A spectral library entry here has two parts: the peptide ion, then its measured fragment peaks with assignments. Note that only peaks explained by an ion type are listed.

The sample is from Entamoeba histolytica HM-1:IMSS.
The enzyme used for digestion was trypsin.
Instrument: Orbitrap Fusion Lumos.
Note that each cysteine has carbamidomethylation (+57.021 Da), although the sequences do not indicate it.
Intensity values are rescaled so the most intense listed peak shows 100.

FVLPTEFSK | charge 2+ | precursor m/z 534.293
pic 120.081 / 75.2 = imm F
pic 129.102 / 7.8 = y1-H2O
pic 130.086 / 2.7 = y1-NH3
pic 147.113 / 6.0 = y1
pic 181.097 / 3.0 = int PT-H2O
pic 183.149 / 3.1 = int LP-CO
pic 199.108 / 4.4 = int PT
pic 211.144 / 2.2 = int LP
pic 219.149 / 100.0 = a2
pic 234.145 / 6.9 = y2
pic 247.144 / 59.1 = b2
pic 310.140 / 6.0 = int PTE-H2O
pic 328.150 / 10.4 = int PTE
pic 354.682 / 23.9 = y6^2+
pic 381.213 / 14.3 = y3
pic 411.224 / 3.3 = y7^2+
pic 441.234 / 2.9 = int LPTE
pic 475.219 / 9.4 = int PTEF
pic 492.244 / 3.7 = y4-H2O
pic 510.256 / 8.5 = y4
pic 562.250 / 3.8 = int PTEFS
pic 593.293 / 2.3 = y5-H2O
pic 611.303 / 12.8 = y5
pic 690.345 / 6.1 = y6-H2O
pic 708.356 / 77.9 = y6
pic 803.428 / 4.4 = y7-H2O
pic 821.439 / 43.5 = y7
pic 920.508 / 3.5 = y8
Probability: 0.99

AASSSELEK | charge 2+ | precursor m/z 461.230
pic 102.055 / 7.1 = imm E
pic 115.086 / 100.0 = a2
pic 129.102 / 14.1 = y1-H2O
pic 130.086 / 6.1 = y1-NH3
pic 143.081 / 62.9 = b2
pic 147.113 / 16.6 = y1
pic 230.114 / 5.5 = b3
pic 258.145 / 8.2 = y2-H2O
pic 276.155 / 12.0 = y2
pic 389.239 / 14.1 = y3
pic 391.145 / 6.3 = int SSSE
pic 416.707 / 6.5 = y8-H2O^2+
pic 605.314 / 21.7 = y5
pic 692.345 / 25.1 = y6
pic 761.365 / 5.6 = y7-H2O
pic 779.376 / 92.7 = y7
pic 850.416 / 14.1 = y8
Probability: 0.99

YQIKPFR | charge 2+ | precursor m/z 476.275
pic 101.071 / 3.7 = imm Q
pic 120.081 / 21.2 = imm F
pic 136.076 / 100.0 = imm Y
pic 175.119 / 13.1 = y1
pic 242.187 / 4.4 = int IK
pic 275.103 / 9.8 = b2-NH3
pic 292.129 / 40.3 = b2
pic 386.231 / 15.2 = y6-NH3^2+
pic 394.744 / 3.1 = y6^2+
pic 402.213 / 6.7 = y3-NH3
pic 419.240 / 41.4 = y3
pic 547.335 / 36.6 = y4
pic 660.418 / 72.5 = y5
pic 771.450 / 6.7 = y6-NH3
pic 788.476 / 9.4 = y6
Probability: 0.99

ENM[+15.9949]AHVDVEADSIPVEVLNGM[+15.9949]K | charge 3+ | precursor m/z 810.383
pic 169.133 / 35.9 = int PV-CO
pic 197.128 / 23.5 = int PV
pic 203.066 / 7.8 = int DS
pic 209.103 / 21.1 = int AH
pic 229.118 / 8.2 = int VE
pic 326.171 / 17.4 = int PVE
pic 425.239 / 11.6 = int PVEV
pic 465.213 / 12.8 = y4
pic 469.769 / 9.6 = y9-CH4SO^2+
pic 501.768 / 36.2 = y9^2+
pic 514.300 / 7.4 = y5-CH4SO
pic 521.219 / 13.4 = b9^2+
pic 578.297 / 13.1 = y5
pic 599.224 / 8.1 = b5
pic 648.760 / 10.1 = b12-H2O^2+
pic 657.766 / 7.3 = b12^2+
pic 677.365 / 13.6 = y6
pic 698.291 / 10.6 = b6
pic 742.409 / 14.0 = y7-CH4SO
pic 795.308 / 9.6 = b7-H2O
pic 806.407 / 30.1 = y7
pic 813.317 / 11.3 = b7
pic 894.377 / 15.4 = b8-H2O
pic 905.478 / 11.0 = y8
pic 912.387 / 19.3 = b8
pic 938.530 / 70.5 = y9-CH4SO
pic 1002.528 / 100.0 = y9
pic 1023.417 / 14.5 = b9-H2O
pic 1041.426 / 24.6 = b9
pic 1112.462 / 8.3 = b10
pic 1227.494 / 11.2 = b11
pic 1296.516 / 38.0 = b12-H2O
pic 1314.524 / 20.4 = b12
pic 1409.596 / 11.2 = b13-H2O
Probability: 0.99

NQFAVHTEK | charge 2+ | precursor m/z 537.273
pic 120.081 / 26.8 = imm F
pic 129.102 / 23.3 = y1-H2O
pic 130.086 / 12.1 = y1-NH3
pic 147.113 / 22.9 = y1
pic 226.082 / 47.9 = b2-NH3
pic 239.114 / 13.3 = int HT
pic 243.109 / 71.1 = b2
pic 276.155 / 9.6 = y2
pic 308.171 / 11.4 = int AVH
pic 377.203 / 27.6 = y3
pic 390.177 / 14.4 = b3
pic 455.241 / 13.3 = int FAVH
pic 471.245 / 15.4 = y8-H2O^2+
pic 471.739 / 15.2 = y8-NH3^2+
pic 496.252 / 20.3 = y4-H2O
pic 514.262 / 48.5 = y4
pic 595.320 / 8.6 = y5-H2O
pic 613.330 / 28.9 = y5
pic 684.367 / 59.5 = y6
pic 813.425 / 16.2 = y7-H2O
pic 831.434 / 100.0 = y7
pic 942.472 / 8.8 = y8-NH3
Probability: 0.99